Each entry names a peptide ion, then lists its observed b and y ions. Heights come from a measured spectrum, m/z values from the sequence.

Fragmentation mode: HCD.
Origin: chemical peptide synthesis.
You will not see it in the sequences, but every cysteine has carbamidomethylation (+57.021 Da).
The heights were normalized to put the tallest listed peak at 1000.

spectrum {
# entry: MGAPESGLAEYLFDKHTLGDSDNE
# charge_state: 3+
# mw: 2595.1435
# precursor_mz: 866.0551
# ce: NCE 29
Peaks
189.069	594 "b2"
260.106	521 "b3"
357.159	21 "b4"
486.202	31 "b5"
615.765	21 "y11^2"
636.211	73 "y6"
689.299	21 "y12^2"
743.339	21 "b8"
749.295	52 "y7"
850.342	52 "y8"
891.894	21 "y15^2"
927.413	42 "y16^2"
987.401	42 "y9"
1012.466	167 "y18^2"
1055.982	333 "y19^2"
1115.496	62 "y10"
1120.503	188 "y20^2"
1169.030	1000 "y21^2"
1204.548	62 "y22^2"
1219.566	21 "b12"
1225.052	42 "b23^2"
1230.523	31 "y11"
1233.059	292 "y23^2"
1377.592	62 "y12"
1490.676	21 "y13"
}

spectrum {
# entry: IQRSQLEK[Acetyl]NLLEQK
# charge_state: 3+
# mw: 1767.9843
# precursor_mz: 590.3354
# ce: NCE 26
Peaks
147.113	280 "y1"
242.150	130 "b2"
275.171	320 "y2"
307.174	200 "b5^2"
363.716	130 "b6^2"
372.716	40 "y6^2"
398.251	70 "b3"
404.214	410 "y3"
428.238	150 "b7^2"
457.769	310 "y7^2"
485.283	40 "b4"
513.291	370 "b8^2"
517.298	930 "y4"
570.312	740 "b9^2"
613.342	660 "b5"
626.854	680 "b10^2"
630.382	510 "y5"
683.396	60 "b11^2"
726.426	420 "b6"
744.425	1000 "y6"
764.428	650 "y12^2"
828.457	960 "y13^2"
855.468	390 "b7"
914.531	800 "y7"
1025.574	200 "b8"
1043.573	450 "y8"
1139.617	170 "b9"
1156.657	120 "y9"
}

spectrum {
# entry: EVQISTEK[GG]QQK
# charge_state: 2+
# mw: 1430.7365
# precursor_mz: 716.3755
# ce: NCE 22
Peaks
147.113	80 "y1"
229.118	50 "b2"
275.171	70 "y2"
357.177	420 "b3"
403.230	90 "y3"
470.261	220 "b4"
557.293	60 "b5"
602.320	580 "y9^2"
645.368	170 "y4"
774.410	130 "y5"
875.458	220 "y6"
962.490	1000 "y7"
1029.521	100 "b8"
1075.574	520 "y8"
1203.633	100 "y9"
1285.638	80 "b10"
}

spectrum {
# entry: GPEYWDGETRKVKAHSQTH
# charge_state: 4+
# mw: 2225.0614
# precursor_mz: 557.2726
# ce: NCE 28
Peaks
155.081	390 "b2"
156.077	210 "y1"
257.124	50 "y2"
284.124	340 "b3"
305.141	30 "y5^2"
340.659	30 "y6^2"
404.707	20 "y7^2"
431.578	100 "y11^3"
447.187	50 "b4"
454.241	10 "y8^2"
472.215	50 "y4"
493.599	240 "y13^3"
531.941	290 "y14^3"
593.968	890 "y15^3"
609.274	40 "y5"
646.863	30 "y11^2"
648.322	1000 "y16^3"
680.311	40 "y6"
691.005	10 "b18^3"
691.336	700 "y17^3"
739.895	120 "y13^2"
748.294	20 "b6"
797.408	220 "y14^2"
808.406	20 "y7"
890.448	120 "y15^2"
}

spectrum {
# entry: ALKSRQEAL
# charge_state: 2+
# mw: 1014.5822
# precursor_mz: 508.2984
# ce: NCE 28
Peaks
132.102	70 "y1"
185.128	190 "b2"
203.139	70 "y2"
313.223	20 "b3"
342.711	20 "b6^2"
400.255	30 "b4"
407.233	350 "b7^2"
416.238	1000 "y7^2"
442.751	520 "b8^2"
472.780	290 "y8^2"
556.357	40 "b5"
616.341	70 "y5"
684.415	30 "b6"
703.373	690 "y6"
813.458	140 "b7"
831.468	640 "y7"
884.495	80 "b8"
944.552	20 "y8"
}

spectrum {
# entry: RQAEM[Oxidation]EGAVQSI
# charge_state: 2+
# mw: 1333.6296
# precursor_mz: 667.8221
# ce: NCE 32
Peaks
132.102	170 "y1"
219.134	330 "y2"
285.167	30 "b2"
347.193	110 "y3"
356.204	30 "b3"
381.166	80 "b6^2"
409.677	270 "b7^2"
445.195	230 "b8^2"
446.261	20 "y4"
485.247	80 "b4"
494.729	40 "b9^2"
602.275	40 "b11^2"
632.282	70 "b5"
761.325	80 "b6"
818.346	250 "b7"
889.383	1000 "b8"
988.452	680 "b9"
1116.510	250 "b10"
1203.542	20 "b11"
}

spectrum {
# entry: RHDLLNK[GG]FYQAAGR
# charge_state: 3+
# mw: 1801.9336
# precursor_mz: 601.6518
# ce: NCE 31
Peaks
175.119	60 "y1"
232.140	60 "y2"
261.643	30 "b4^2"
294.167	50 "b2"
303.178	140 "y3"
333.172	30 "y6^2"
374.215	340 "y4"
375.206	70 "b6^2"
409.194	220 "b3"
496.275	300 "b7^2"
502.273	490 "y5"
522.278	240 "b4"
527.775	110 "y8^2"
569.809	150 "b8^2"
584.797	40 "y9^2"
635.362	310 "b5"
641.339	20 "y10^2"
651.341	90 "b9^2"
665.337	1000 "y6"
749.405	330 "b6"
750.889	20 "b11^2"
812.405	620 "y7"
991.543	70 "b7"
1054.543	70 "y8"
1168.586	50 "y9"
}

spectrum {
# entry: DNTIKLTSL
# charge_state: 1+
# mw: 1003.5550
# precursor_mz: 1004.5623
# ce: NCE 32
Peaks
230.077	300 "b2"
331.125	1000 "b3"
444.209	350 "b4"
561.361	480 "y5"
572.304	40 "b5"
674.445	60 "y6"
685.388	670 "b6"
786.436	280 "b7"
873.468	60 "b8"
}

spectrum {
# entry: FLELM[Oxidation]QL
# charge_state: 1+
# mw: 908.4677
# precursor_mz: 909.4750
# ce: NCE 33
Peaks
260.160	420 "y2"
261.160	930 "b2"
390.202	1000 "b3"
407.196	900 "y3"
503.286	410 "b4"
520.280	180 "y4"
650.322	170 "b5"
778.380	90 "b6"
}

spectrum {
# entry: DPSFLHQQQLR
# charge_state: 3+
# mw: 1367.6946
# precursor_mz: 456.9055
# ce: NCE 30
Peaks
175.119	390 "y1"
213.087	160 "b2"
288.203	220 "y2"
300.119	40 "b3"
336.693	30 "y5^2"
405.222	640 "y6^2"
416.262	170 "y3"
461.764	430 "y7^2"
535.299	230 "y8^2"
544.320	280 "y4"
578.815	1000 "y9^2"
627.341	120 "y10^2"
672.379	490 "y5"
809.438	300 "y6"
922.522	50 "y7"
}

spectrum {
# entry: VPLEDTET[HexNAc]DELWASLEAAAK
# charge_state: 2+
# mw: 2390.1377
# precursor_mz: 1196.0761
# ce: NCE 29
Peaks
147.113	160 "y1"
197.128	670 "b2"
218.150	440 "y2"
289.187	440 "y3"
310.213	370 "b3"
360.224	710 "y4"
439.255	600 "b4"
489.267	490 "y5"
554.282	600 "b5"
602.351	300 "y6"
655.330	260 "b6"
689.383	770 "y7"
760.420	910 "y8"
784.372	450 "b7"
946.499	1000 "y9"
1059.583	420 "y10"
1188.626	380 "y11"
1303.653	360 "y12"
1607.780	40 "y13"
}

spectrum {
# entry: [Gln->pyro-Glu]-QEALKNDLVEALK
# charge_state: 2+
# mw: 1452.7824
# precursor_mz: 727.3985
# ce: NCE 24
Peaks
147.113	440 "y1"
260.197	290 "y2"
312.119	130 "b3"
331.234	470 "y3"
425.203	250 "b4"
460.277	250 "y4"
497.764	180 "b9^2"
515.301	480 "y9^2"
553.298	130 "b5"
559.345	140 "y5"
562.285	310 "b10^2"
571.843	330 "y10^2"
597.804	260 "b11^2"
607.361	470 "y11^2"
667.341	130 "b6"
672.429	270 "y6"
782.368	180 "b7"
787.456	260 "y7"
895.452	190 "b8"
901.499	1000 "y8"
994.520	180 "b9"
1029.594	480 "y9"
1123.563	210 "b10"
1194.600	280 "b11"
1307.684	260 "b12"
}

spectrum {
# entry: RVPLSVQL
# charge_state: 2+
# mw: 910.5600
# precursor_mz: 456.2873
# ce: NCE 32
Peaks
132.102	200 "y1"
256.177	130 "b2"
260.160	100 "y2"
277.176	30 "b5^2"
326.711	10 "b6^2"
466.314	200 "b4"
553.346	1000 "b5"
652.414	620 "b6"
780.473	260 "b7"
}

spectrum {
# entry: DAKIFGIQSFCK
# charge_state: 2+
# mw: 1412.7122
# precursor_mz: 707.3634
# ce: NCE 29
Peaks
147.113	130 "y1"
187.071	30 "b2"
307.143	170 "y2"
315.166	290 "b3"
428.250	570 "b4"
454.212	70 "y3"
541.244	170 "y4"
575.319	210 "b5"
614.331	310 "y10^2"
632.340	30 "b6"
649.850	190 "y11^2"
669.302	150 "y5"
745.424	70 "b7"
782.387	80 "y6"
839.408	490 "y7"
873.483	30 "b8"
986.476	1000 "y8"
1099.560	420 "y9"
1107.583	20 "b10"
1227.655	30 "y10"
1267.614	30 "b11"
}